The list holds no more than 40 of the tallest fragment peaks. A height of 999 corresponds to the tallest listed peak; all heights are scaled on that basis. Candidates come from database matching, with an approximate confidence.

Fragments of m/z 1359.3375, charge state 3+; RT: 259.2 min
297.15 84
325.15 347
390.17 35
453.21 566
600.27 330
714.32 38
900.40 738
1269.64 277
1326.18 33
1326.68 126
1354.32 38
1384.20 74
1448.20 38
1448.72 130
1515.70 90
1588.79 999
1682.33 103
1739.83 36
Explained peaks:
y13 1515.70
y23(2+) 1269.64
y24(2+) 1326.18
y26(2+) 1448.20
y29(2+) 1588.79
b3 325.15
b4 453.21
b5 600.27
b6 714.32
b7 900.40
a3 297.15
QFN internal 390.17
ID: [-17.0265]-QNVQFNWPALEDIPDILAELATVQMHAIQTSGNC[+57.0215]LR
P(correct): 90%
Alternative assignments: none in contention
Matched intensity: 88%
Organism: Pseudomonas putida
Observed mass: 4074.991 Da

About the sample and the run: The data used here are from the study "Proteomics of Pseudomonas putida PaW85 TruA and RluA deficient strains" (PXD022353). The sample was prepared from Pseudomonas putida KT2440. Sample details: strain: PaW85 (KT2440 isogenic); material: whole cells; genotype: wild type; medium: M9 glucose + casamino acids; time: mid-log phase. The digest was prepared with trypsin. Source instrument: LTQ Orbitrap XL.